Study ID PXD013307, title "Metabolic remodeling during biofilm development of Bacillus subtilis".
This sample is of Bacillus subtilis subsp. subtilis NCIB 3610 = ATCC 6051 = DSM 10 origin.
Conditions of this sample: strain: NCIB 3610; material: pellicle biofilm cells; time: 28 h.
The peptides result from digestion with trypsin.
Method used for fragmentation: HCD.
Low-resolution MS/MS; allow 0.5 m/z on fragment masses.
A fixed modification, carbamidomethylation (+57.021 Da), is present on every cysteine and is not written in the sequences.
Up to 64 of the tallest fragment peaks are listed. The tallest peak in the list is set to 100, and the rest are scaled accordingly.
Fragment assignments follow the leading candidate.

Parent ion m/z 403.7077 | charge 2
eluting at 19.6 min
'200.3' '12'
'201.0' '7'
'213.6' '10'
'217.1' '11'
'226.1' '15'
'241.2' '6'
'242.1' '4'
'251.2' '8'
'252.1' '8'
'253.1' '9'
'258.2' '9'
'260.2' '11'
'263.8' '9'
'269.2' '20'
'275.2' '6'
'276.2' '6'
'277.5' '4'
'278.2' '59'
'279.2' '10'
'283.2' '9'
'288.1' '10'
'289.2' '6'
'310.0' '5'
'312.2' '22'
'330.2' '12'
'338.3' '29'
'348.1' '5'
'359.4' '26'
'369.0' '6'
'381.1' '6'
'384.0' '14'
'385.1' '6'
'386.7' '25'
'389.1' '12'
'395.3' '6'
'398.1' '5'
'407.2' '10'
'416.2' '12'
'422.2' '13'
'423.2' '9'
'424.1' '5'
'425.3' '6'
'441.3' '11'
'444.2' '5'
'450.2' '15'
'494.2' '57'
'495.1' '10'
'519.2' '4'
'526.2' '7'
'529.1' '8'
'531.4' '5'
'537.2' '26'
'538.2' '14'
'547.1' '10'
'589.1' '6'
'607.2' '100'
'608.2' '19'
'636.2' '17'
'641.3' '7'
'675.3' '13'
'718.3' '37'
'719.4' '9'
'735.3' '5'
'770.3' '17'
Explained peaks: 278.2 = y2 +MK | 407.2 = y3 +E | 494.2 = y4 +S | 607.2 = y5 +I | 735.3 = y6 +Q | 529.1 = b5 | 260.2 = y2-H2O | 718.3 = y6-NH3 | 495.1 = y4 13C | 608.2 = y5 13C | 719.4 = y6-NH3 13C
Interpretation: AQISEMK, near certain, 98%
Elemental formula: C33H59N9O12S; Mass error: +0.6 ppm; Intensity explained: 37%; Backbone bonds with an ion: 5 of 6; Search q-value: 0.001; From protein: Phosphoglycerate kinase (pgk, P40924); Location: 101-107; Observed mass: 805.401 Da; Residues the ladder does not order: M6-K7